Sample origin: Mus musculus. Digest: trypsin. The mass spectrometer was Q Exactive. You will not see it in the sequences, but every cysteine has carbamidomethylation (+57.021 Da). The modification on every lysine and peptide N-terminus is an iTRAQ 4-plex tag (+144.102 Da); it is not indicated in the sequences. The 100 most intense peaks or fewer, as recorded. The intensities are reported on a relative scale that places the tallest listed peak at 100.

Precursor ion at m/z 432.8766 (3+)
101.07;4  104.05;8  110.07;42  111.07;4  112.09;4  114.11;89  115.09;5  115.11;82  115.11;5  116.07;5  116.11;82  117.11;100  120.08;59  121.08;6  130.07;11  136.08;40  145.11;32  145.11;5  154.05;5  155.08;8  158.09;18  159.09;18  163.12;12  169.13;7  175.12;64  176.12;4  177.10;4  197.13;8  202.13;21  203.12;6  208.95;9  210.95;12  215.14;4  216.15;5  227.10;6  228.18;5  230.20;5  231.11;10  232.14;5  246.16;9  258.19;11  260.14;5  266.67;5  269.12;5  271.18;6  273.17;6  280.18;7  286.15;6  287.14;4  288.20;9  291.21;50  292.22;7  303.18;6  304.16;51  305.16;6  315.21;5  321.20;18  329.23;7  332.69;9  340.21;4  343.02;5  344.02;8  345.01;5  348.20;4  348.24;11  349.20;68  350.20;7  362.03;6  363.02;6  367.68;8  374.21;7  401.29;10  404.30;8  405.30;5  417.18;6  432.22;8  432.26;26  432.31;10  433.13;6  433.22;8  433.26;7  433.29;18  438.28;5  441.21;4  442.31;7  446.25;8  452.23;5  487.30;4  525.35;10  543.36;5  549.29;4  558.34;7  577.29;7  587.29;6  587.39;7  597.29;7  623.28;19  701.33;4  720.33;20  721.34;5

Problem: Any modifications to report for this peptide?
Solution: No, none.

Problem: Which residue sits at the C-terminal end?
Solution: Arginine (R).

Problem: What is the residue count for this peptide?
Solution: 10 residues in total.

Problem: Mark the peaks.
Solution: 175.12: y(1), 304.16: y(2), 623.28: y(5), 720.33: y(6), 202.13: b(1), 349.20: b(2), 446.25: b(3), 577.29: b(4), 158.09: y(1)-NH3, 286.15: y(2)-H2O, 287.14: y(2)-NH3, 321.20: a(2), 549.29: a(4), 417.18: PGFD internal, 104.05: imm M, 112.09: imm R-NH3, 120.08: imm F, 145.11: whole tag, 114.11: reporter ion, 115.11: reporter ion, 115.11: reporter ion, 116.11: reporter ion, 117.11: reporter ion, 121.08: imm F isotope, 176.12: y(1) isotope, 305.16: y(2) isotope, 350.20: b(2) isotope, 721.34: y(6) isotope

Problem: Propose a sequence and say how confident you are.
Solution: GFPMPGFDER
Assignment confidence: 0.99
Competing matches: none close